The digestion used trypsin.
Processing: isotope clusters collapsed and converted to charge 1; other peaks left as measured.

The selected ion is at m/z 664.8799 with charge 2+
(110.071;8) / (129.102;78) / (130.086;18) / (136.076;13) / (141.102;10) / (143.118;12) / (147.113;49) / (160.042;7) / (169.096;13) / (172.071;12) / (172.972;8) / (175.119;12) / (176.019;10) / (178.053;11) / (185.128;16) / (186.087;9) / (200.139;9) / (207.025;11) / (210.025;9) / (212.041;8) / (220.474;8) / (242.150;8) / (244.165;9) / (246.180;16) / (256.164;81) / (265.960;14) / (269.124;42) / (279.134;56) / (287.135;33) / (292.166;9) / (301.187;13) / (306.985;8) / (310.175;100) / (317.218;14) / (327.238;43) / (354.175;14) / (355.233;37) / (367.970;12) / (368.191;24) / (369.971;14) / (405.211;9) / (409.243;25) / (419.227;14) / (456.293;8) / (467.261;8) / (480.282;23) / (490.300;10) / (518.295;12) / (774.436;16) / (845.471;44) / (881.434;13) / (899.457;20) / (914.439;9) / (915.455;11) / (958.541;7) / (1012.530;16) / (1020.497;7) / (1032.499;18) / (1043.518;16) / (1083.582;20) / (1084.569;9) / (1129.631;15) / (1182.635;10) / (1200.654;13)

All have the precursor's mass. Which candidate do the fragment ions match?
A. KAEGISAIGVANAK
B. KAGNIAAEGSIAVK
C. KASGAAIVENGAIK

B fits best. Count the b and y ions that match: 5 for A, 13 for B and 5 for C.

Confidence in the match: 99%
Explained peaks: 147.113 -> y1 +K, 246.180 -> y2 +V, 317.218 -> y3 +A, 774.436 -> y8, 845.471 -> y9 +A, 958.541 -> y10 +I, 1129.631 -> y12 +GN, 1200.654 -> y13 +A, 200.139 -> b2 +KA, 899.457 -> b10, 1012.530 -> b11 +I, 1083.582 -> b12 +A, 1182.635 -> b13 +V, 129.102 -> y1-18, 130.086 -> y1-17, 354.175 -> b4-17, 467.261 -> b5-17, 881.434 -> b10-18, 256.164 -> internal-IAA